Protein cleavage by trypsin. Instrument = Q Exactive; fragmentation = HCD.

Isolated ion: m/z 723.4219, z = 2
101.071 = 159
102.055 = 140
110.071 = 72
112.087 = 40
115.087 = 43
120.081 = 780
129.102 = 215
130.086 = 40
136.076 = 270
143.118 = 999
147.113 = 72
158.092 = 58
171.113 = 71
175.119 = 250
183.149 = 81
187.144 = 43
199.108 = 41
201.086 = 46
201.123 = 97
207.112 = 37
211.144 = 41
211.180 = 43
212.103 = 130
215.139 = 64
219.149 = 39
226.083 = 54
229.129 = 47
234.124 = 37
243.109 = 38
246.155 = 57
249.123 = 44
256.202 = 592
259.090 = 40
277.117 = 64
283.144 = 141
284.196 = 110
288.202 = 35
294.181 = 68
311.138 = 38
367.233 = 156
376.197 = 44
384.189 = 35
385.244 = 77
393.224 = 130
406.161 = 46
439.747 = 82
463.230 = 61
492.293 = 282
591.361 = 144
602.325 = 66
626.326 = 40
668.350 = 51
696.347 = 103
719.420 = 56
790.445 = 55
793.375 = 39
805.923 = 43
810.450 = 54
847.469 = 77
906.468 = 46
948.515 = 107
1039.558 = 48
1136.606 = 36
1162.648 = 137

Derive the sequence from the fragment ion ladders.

With a charge of 2+, the precursor at m/z 723.4219 amounts to 1444.829 Da as a neutral molecule.

Series: y; read from: C-terminus; start: water plus a proton (19.018):
y1 147.113: +128.095 = K
y2 294.181: +147.068 = F
y ion 790.445: +496.264 = a stretch of undetermined residues
y ion 847.469: +57.024 = G
y ion 948.515: +101.046 = T
y ion 1162.648: +214.133 = a gap consistent with L/I + T
Gap from the last y ion to MH+: 283.19 = a stretch of undetermined residues

In the b series, reading runs from the N-terminus and begins at a proton (1.007):
b1 171.113: +170.106 = L/I with the terminal +57.02
b2 284.196: +113.083 = L/I
b3 385.244: +101.048 = T

Given the precursor mass, the b ion at 385.244 and the y ion at 948.515 break bonds that are 113.08 apart: L/I

Reading, N- to C-terminus: [Carbamidomethyl]-LLTLTG[496.264]FK (unresolved stretches are given as masses). L = Leu or Ile.

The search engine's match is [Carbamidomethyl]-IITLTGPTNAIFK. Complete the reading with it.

PTNAI accounts for the 496.264 gap (calc. 496.265).
The peptide's calculated mass is 1444.829 Da.

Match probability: 0.85
Labelled peaks: 143.118: a1 | 120.081: immonium F | 256.202: a2 | 129.102: y1-H2O | 367.233: b3-H2O | 1162.648: y11 | 284.196: b2 | 948.515: y9 | 385.244: b3 | 847.469: y8 | 147.113: y1 | 171.113: b1 | 294.181: y2 | 215.139: internal-IT | 790.445: y7 | 187.144: internal-IT-CO | 199.108: internal-PT | 130.086: y1-NH3 | 384.189: internal-PTNA